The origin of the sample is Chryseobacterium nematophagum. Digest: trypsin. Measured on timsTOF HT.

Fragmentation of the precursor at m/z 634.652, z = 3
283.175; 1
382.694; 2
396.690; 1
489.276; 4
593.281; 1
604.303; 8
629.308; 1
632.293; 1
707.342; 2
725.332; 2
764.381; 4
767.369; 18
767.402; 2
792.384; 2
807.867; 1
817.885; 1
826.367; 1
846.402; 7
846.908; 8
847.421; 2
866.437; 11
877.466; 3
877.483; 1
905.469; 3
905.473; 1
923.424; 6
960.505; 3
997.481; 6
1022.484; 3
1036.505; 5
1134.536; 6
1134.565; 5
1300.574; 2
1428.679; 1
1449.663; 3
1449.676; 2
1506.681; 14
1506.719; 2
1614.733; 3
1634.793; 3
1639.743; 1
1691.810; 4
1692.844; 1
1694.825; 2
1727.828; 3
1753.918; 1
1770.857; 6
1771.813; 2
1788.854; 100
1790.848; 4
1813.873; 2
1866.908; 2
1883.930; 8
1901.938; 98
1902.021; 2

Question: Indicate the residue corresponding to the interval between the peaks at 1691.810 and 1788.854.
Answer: The distance between the peaks is 97.044, which fits the residue mass of proline (P), 97.053.

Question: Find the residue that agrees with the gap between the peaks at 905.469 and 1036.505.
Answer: The observed gap, 131.036, agrees with the residue mass of methionine (M), 131.040.

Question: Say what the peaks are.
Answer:
283.18	PGK internal
489.28	y4
604.30	y5
632.29	y10++
707.34	b12++
725.33	y11++
767.37	y6
817.89	y13++
846.40	y14++
846.91	y14++ isotope
866.44	y7
877.47	a8
905.47	b8
997.48	y8
1036.51	b9
1134.54	y9
1449.66	y11
1506.68	y12
1634.79	y13
1691.81	y14
1727.83	b15
1770.86	y15-H2O
1771.81	y15-NH3
1788.85	y15
1901.94	precursor

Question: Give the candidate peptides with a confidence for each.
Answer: LPGKGWEHMVYDKADR [99%]

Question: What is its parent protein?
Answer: RHS repeat-associated core domain-containing protein (D1631_08675, A0A3M7TFX6), residues 422 to 437 (not unique: other genes encoding it, 9).

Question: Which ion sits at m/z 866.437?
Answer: The signal at m/z 866.437 is annotated y7: the last 7 residues (VYDKADR), charge 1+.